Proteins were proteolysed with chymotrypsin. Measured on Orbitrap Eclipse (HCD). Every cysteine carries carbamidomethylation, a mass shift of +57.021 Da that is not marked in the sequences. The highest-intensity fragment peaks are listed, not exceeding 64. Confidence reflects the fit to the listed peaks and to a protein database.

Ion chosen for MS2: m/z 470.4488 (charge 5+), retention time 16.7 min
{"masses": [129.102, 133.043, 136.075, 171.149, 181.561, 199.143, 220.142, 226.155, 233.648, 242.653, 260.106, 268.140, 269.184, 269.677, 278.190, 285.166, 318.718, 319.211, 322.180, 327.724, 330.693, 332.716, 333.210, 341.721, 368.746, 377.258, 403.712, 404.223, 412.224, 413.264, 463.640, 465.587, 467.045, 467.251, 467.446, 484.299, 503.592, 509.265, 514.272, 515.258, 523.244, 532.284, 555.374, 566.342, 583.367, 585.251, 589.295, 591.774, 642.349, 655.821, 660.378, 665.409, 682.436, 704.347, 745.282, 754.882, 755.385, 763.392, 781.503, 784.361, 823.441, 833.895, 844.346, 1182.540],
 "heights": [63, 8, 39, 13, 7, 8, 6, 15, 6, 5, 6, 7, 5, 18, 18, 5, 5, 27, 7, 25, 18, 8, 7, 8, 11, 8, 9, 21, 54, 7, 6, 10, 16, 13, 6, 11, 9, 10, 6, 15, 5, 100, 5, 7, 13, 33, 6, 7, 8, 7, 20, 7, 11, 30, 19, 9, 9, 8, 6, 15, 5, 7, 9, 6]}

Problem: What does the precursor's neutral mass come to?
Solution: Result 2347.208 Da; calc: (m/z − 1.00728) × 5.

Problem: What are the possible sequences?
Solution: {"QRKAVVVCPKDEDYKQRTQ": "99%"}

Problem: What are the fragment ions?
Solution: [(133.04, "immonium C(cam)"), (136.08, "immonium Y"), (171.15, "int VV-CO"), (199.14, "int VV"), (226.16, "int PK"), (233.65, "b4-H2O++"), (242.65, "b4++"), (260.11, "int VC"), (268.14, "b2-NH3"), (285.17, "b2"), (322.18, "y5-NH3++"), (330.69, "y5++"), (332.72, "b6-H2O++"), (333.21, "b6-NH3++"), (341.72, "b6++"), (403.71, "y6-NH3++"), (404.22, "y3"), (412.22, "y6++"), (413.26, "b3"), (467.05, "parent-NH3^5"), (484.30, "b4"), (509.27, "b13+++"), (514.27, "y4-H2O"), (515.26, "y4-NH3"), (523.24, "y12+++"), (532.28, "y4"), (555.37, "a5"), (566.34, "b5-NH3"), (583.37, "b5"), (585.25, "int PKDED"), (591.77, "y9++"), (655.82, "y10++"), (660.38, "y5"), (665.41, "b6-NH3"), (682.44, "b6"), (704.35, "y11++"), (754.88, "b13-NH3++"), (755.39, "b13-NH3++ isotope"), (763.39, "b13++"), (781.50, "b7"), (784.36, "y12++"), (823.44, "y6"), (833.90, "y13++"), (1182.54, "y9")]

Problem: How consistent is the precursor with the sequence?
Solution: Against the calculated m/z of 470.4486, the error is +0.4 ppm.

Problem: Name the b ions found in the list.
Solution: b2, b3, b4, b5, b6, b7 and b13.